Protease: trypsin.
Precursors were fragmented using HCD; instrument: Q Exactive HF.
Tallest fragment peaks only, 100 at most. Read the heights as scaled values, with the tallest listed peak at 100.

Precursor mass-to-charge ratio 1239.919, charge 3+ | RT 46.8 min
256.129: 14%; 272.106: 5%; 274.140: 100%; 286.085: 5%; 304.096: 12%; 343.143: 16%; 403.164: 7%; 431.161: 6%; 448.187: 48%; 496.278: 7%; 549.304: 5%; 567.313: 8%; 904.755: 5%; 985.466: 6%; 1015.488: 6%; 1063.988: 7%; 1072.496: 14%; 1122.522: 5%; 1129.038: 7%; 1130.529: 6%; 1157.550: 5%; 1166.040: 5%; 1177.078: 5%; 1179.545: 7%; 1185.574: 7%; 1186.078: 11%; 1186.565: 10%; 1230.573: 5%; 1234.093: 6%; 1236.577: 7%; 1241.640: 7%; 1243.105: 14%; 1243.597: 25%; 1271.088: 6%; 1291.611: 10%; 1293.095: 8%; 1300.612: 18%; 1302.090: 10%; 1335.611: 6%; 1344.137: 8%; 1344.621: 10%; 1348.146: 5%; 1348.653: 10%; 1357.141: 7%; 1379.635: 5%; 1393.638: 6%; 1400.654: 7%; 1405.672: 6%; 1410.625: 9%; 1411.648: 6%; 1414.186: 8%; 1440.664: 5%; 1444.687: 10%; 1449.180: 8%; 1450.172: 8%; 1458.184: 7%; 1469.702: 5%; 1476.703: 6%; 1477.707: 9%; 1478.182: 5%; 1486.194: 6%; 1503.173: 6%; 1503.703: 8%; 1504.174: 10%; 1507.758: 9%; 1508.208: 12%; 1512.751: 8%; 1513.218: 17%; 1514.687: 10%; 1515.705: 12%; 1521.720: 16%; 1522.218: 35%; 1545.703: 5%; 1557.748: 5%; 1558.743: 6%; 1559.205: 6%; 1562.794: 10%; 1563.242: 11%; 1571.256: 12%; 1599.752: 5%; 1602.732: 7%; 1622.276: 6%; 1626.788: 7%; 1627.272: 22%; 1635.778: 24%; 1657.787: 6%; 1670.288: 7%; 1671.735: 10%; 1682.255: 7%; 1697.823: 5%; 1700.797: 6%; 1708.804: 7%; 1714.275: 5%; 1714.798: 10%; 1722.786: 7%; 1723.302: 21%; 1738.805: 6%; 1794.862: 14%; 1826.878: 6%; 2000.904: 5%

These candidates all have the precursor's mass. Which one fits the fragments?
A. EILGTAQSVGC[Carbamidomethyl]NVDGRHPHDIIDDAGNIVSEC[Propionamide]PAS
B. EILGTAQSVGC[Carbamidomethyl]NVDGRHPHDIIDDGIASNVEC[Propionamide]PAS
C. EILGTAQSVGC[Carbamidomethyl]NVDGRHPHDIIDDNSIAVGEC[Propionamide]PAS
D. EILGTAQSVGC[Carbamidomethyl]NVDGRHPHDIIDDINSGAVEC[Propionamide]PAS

Candidate D, EILGTAQSVGC[Carbamidomethyl]NVDGRHPHDIIDDINSGAVEC[Propionamide]PAS. How many b and y ions does each candidate match? 17 for A, 17 for B, 16 for C and 20 for D.

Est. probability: 90%
Peak labels:
274.140	y3
448.187	y4
1503.173	y28^2+
1602.732	y30^2+
1230.573	b12
1444.687	b14
1657.787	b16
1794.862	b17
1072.496	b20^2+
1129.038	b21^2+
1185.574	b22^2+
1243.105	b23^2+
1300.612	b24^2+
1357.141	b25^2+
1414.186	b26^2+
1486.194	b28^2+
1521.720	b29^2+
1571.256	b30^2+
1635.778	b31^2+
1722.786	b32^2+
256.129	y3-18
1671.735	y16-18
1293.095	y24-17^2+
496.278	b5-18
567.313	b6-18
1063.988	b20-17^2+
1177.078	b22-17^2+
1234.093	b23-18^2+
1291.611	b24-18^2+
1348.146	b25-18^2+
1348.653	b25-17^2+
1405.672	b26-17^2+
1449.180	b27-17^2+
1477.707	b28-17^2+
1513.218	b29-17^2+
1626.788	b31-18^2+
1627.272	b31-17^2+
1714.275	b32-17^2+
272.106	int. C[Propionamide]P
286.085	int. EC[Propionamide]-18
304.096	int. EC[Propionamide]
343.143	int. C[Propionamide]PA
403.164	int. VEC[Propionamide]
1186.078	b22^2+ iso1
1243.597	b23^2+ iso1
1522.218	b29^2+ iso1
1723.302	b32^2+ iso1